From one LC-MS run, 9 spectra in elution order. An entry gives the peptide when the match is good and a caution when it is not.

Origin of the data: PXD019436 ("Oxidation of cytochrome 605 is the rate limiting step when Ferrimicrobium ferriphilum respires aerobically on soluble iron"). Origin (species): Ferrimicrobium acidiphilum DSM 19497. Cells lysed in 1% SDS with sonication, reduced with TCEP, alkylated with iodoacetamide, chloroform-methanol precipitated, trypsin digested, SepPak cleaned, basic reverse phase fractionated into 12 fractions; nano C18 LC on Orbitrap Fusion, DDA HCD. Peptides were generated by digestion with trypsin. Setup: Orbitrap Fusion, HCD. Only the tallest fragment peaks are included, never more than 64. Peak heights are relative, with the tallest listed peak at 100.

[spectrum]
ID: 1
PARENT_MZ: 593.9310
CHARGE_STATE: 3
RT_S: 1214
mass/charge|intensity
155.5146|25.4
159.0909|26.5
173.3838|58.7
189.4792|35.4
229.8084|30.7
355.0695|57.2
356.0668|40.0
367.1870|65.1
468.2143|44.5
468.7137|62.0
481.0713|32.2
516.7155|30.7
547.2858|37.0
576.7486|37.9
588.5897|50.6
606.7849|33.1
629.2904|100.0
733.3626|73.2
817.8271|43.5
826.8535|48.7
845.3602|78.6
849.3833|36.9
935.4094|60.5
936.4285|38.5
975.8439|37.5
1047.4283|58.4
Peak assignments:
ion	m/z
immonium W	159.0909
y5^2	367.1870
y7^2	468.2143
y8-H2O^2	516.7155
y4	547.2858
b5	629.2904
y5	733.3626
b7	845.3602
y7	935.4094
b9	1047.4283
Proposed sequence: REIDDTDSDWDREK
Match probability: 0.90
Next best: n/a
Mods: none | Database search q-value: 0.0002 | Taxon: Ferrimicrobium acidiphilum | Precursor neutral mass: 1778.771 Da

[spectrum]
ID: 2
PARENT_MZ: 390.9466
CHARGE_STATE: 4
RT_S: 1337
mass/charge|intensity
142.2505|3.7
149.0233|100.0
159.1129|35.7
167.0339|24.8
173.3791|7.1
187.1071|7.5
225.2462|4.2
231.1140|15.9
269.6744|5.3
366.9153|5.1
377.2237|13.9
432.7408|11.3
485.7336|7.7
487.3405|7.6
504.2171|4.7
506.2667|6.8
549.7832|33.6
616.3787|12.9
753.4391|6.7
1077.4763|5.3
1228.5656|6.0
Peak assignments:
ion	m/z
a2	159.1129
b2	187.1071
y6^2	377.2237
y7-H2O^2	432.7408
y4	487.3405
y8^2	506.2667
y9^2	549.7832
y5	616.3787
y6	753.4391
Proposed sequence: SVEFSEEHEALRK
Match probability: 0.99
Next best: n/a
Mods: none | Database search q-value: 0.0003 | Taxon: Ferrimicrobium acidiphilum | Precursor neutral mass: 1559.757 Da

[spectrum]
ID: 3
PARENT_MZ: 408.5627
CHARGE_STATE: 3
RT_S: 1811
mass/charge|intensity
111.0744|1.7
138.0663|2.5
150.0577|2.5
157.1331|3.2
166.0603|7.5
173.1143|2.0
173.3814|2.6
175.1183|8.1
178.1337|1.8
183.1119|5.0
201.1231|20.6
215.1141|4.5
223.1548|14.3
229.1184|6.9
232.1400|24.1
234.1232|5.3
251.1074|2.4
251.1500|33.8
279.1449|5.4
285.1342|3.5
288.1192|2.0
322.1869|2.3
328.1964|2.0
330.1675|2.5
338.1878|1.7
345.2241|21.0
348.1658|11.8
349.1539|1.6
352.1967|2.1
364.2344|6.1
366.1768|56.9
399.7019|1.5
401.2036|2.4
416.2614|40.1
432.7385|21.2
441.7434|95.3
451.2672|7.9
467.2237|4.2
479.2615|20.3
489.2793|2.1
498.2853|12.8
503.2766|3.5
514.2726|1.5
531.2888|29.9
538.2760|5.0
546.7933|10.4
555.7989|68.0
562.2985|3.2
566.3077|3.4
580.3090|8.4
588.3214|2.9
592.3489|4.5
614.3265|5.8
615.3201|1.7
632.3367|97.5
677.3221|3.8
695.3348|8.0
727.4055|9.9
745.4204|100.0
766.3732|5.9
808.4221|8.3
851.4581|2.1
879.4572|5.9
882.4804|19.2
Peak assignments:
ion	m/z
y3^2	173.1143
y1	175.1183
a2	201.1231
y2-NH3	215.1141
int. IH-CO	223.1548
b2	229.1184
y2	232.1400
int. IH	251.1500
int. TDA	288.1192
y3-NH3	328.1964
int. LTD	330.1675
y3	345.2241
int. HLT	352.1967
int. IHL	364.2344
int. DIH	366.1768
int. LTDA	401.2036
y4	416.2614
y8-H2O^2	432.7385
y8^2	441.7434
a4	451.2672
int. HLTD	467.2237
b4	479.2615
y9-H2O^2	489.2793
y9^2	498.2853
y5	531.2888
y10-H2O^2	546.7933
y10^2	555.7989
b5	592.3489
y6-H2O	614.3265
y6	632.3367
y7-H2O	727.4055
y7	745.4204
b7	808.4221
a8	851.4581
b8	879.4572
y8	882.4804
Proposed sequence: IDIHLTDAIGR
Match probability: 0.99
Next best: n/a
Mods: none | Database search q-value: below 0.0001 | Taxon: Ferrimicrobium acidiphilum | Precursor neutral mass: 1222.666 Da

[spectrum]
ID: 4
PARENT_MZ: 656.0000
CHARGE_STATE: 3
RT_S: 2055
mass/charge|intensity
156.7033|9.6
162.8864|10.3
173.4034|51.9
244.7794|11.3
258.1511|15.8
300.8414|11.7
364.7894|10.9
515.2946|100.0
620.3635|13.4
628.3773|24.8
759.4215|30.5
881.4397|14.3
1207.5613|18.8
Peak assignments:
ion	m/z
y5^2	258.1511
y5	515.2946
y6	628.3773
y7	759.4215
b12	1207.5613
Proposed sequence: GKGSGWVTAEYAMLPAATR
Match probability: 0.60
Next best: n/a
Precursor neutral mass: 1964.978 Da

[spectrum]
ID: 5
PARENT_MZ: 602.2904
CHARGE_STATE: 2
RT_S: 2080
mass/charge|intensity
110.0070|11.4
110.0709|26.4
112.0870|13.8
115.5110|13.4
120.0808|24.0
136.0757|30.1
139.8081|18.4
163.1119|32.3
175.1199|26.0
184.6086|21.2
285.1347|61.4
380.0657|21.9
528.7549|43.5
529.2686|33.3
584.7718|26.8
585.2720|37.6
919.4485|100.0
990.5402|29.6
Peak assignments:
ion	m/z
immonium H	110.0709
immonium R-NH3	112.0870
immonium F	120.0808
y1	175.1199
b2	285.1347
y9^2	528.7549
y8	919.4485
Proposed sequence: FHGLMAAWDR
Match probability: 0.90
Next best: n/a
Mods: none | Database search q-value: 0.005 | Taxon: Ferrimicrobium acidiphilum | Precursor neutral mass: 1202.566 Da

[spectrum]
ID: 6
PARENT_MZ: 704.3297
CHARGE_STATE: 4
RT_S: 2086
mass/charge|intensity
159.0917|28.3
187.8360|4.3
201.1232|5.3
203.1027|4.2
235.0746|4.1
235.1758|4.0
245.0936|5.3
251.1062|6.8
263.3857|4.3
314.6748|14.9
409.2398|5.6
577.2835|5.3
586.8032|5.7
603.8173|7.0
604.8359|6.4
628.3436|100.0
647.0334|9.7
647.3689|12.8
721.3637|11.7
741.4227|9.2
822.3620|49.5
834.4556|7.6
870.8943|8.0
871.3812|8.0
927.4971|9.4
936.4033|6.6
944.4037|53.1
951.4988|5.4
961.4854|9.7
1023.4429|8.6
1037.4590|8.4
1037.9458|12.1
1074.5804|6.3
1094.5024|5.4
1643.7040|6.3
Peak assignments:
ion	m/z
immonium W	159.0917
int. TT	203.1027
int. PM(+15.99)	245.0936
y5^2	314.6748
y9-H2O^2	577.2835
y5	628.3436
y6	741.4227
b15^2	822.3620
b16^2	870.8943
y7	927.4971
b17^2	944.4037
b18^2	1037.4590
b15	1643.7040
Proposed sequence: NIDAFHDAFHTTASDPM(+15.99)WLPVQER
Match probability: 0.60
Next best: n/a
Precursor neutral mass: 2813.290 Da

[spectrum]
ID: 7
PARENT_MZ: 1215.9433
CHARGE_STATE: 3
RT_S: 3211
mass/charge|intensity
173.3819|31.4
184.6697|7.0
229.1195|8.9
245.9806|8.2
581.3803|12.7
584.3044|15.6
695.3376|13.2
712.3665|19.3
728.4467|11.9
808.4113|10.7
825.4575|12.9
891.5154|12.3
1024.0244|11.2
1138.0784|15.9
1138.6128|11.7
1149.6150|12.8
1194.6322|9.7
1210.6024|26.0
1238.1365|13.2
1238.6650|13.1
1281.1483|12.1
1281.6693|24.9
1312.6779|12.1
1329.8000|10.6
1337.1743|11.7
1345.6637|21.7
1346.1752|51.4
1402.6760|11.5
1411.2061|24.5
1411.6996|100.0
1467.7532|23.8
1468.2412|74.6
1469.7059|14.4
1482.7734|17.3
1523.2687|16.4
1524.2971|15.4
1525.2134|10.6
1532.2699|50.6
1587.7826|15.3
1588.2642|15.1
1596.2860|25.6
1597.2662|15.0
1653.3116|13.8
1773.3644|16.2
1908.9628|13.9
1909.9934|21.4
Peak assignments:
ion	m/z
b2	229.1195
y5	581.3803
b5	584.3044
b6-NH3	695.3376
b6	712.3665
y6	728.4467
b7-NH3	808.4113
b7	825.4575
y7	891.5154
y9	1149.6150
y22^2	1281.1483
y10	1312.6779
y23-NH3^2	1337.1743
y23^2	1345.6637
y23^2 iso1	1346.1752
y24-NH3^2	1402.6760
y24^2	1411.2061
y25^2	1467.7532
y12	1482.7734
y26-NH3^2	1523.2687
y16	1908.9628
Proposed sequence: LDLNQQLMESSLLDHPLTDGLYEEYFPLPVR
Match probability: 0.90
Next best: n/a
Mods: none | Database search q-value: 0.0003 | Taxon: Ferrimicrobium acidiphilum | Precursor neutral mass: 3644.808 Da

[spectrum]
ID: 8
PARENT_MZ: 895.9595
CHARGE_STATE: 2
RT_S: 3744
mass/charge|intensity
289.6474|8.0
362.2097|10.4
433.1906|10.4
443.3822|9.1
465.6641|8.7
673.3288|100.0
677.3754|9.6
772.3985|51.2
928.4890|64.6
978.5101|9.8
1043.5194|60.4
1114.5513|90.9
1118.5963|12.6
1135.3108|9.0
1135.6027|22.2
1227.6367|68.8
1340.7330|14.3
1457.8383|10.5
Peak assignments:
ion	m/z
int. TFL	362.2097
b4-H2O	433.1906
y6	673.3288
b6	677.3754
y7	772.3985
y9	928.4890
y10	1043.5194
y11	1114.5513
b11	1118.5963
y12	1227.6367
y13	1340.7330
Proposed sequence: AMTFLLADGVVPTNEGR
Match probability: 0.90
Next best: n/a
Mods: none | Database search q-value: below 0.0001 | Taxon: Ferrimicrobium acidiphilum | Precursor neutral mass: 1789.904 Da

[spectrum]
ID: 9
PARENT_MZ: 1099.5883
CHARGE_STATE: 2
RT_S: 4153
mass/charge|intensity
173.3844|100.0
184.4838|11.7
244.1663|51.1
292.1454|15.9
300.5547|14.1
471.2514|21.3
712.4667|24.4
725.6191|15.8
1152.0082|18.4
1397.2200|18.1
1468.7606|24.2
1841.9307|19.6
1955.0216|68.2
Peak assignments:
ion	m/z
y2	244.1663
b4	471.2514
b14	1468.7606
b17	1841.9307
b18	1955.0216
Proposed sequence: DILEVVTGAGERLDEIMLPK
Match probability: 0.60
Next best: n/a
Precursor neutral mass: 2197.162 Da